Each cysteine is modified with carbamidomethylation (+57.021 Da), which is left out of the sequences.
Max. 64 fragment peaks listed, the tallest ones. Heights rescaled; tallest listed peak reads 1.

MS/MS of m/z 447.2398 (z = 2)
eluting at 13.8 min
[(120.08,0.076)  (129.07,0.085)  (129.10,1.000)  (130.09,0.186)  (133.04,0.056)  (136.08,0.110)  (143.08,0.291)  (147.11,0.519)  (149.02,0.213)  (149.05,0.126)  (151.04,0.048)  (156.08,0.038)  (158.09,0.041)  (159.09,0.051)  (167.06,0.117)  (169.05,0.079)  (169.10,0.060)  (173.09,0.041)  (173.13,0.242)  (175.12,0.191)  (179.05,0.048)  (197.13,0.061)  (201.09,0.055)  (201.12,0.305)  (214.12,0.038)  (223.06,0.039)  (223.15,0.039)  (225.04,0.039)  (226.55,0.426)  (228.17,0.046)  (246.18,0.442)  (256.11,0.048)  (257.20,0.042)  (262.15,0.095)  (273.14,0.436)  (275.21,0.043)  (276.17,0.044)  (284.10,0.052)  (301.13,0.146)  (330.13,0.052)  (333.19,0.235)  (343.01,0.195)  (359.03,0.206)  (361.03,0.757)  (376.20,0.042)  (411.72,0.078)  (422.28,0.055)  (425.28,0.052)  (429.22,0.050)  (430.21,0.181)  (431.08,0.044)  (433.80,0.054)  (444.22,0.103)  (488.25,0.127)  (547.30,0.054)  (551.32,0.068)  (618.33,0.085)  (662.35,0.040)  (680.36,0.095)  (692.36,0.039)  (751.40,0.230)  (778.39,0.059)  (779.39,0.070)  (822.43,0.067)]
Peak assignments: 147.11 is y1 +K, 275.21 is y2 +K, 422.28 is y3 +F, 551.32 is y4 +E, 680.36 is y5 +E, 751.40 is y6 +A, 376.20 is y6^2, 822.43 is y7 +A, 411.72 is y7^2, 143.08 is b2 +AA, 214.12 is b3 +A, 129.10 is y1-H2O, 130.09 is y1-NH3, 257.20 is y2-H2O, 662.35 is y5-H2O, 120.08 is F immonium
Possible sequences:
1) AAAEEFKK (prob. 99%)
Calculated mass: 892.4654 Da
Error: -0.4 ppm
Share of listed intensity explained: 32%
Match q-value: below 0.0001
Taxon: Fervidobacterium pennivorans
Neutral mass: 892.465 Da
Residues the ladder does not order: none

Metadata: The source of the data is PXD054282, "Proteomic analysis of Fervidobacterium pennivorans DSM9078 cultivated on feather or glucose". The sample under study is from Fervidobacterium pennivorans DSM 9078. Recorded for this sample: strain: DSM 9078; genome: CP003260. Proteolysis: trypsin. Instrument for these spectra: Orbitrap Exploris 480.